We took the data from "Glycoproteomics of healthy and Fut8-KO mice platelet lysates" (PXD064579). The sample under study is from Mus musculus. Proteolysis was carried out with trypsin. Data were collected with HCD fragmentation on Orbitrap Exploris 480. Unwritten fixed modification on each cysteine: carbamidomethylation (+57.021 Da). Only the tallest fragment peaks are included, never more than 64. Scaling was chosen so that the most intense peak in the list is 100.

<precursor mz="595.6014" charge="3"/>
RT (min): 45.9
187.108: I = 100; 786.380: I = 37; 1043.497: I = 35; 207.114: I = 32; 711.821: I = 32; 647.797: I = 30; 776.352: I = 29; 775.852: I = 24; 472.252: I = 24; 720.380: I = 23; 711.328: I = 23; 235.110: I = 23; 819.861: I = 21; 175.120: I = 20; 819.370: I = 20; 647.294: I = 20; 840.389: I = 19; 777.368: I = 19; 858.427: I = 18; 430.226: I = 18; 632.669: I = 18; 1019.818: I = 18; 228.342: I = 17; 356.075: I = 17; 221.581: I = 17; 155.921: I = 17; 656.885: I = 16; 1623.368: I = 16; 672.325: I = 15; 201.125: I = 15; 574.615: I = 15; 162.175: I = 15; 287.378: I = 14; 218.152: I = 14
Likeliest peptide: FSEGASYADHTFPAER, 0.99
Modifications: none
Theoretical neutral mass: 1783.7802 Da
Mass error: +1.2 ppm
Intensity explained: 41%
Cleavages seen: 8 of 15
Source protein: Coagulation factor V (F5, O88783)
Order not shown by the fragments: G4-A5, S6-Y7, A8-H10, T11-F12, P13-E15
Ion assignments: y1 (175.120), a2 (207.114), b2 (235.110), y4 (472.252), y11^2+ (647.294), y11^2+ 13C (647.797), y13^2+ (711.328), y6 (720.380), y14^2+ (775.852), y14^2+ 13C (776.352), y15^2+ (819.370), y7-17 (840.389), y9 (1043.497)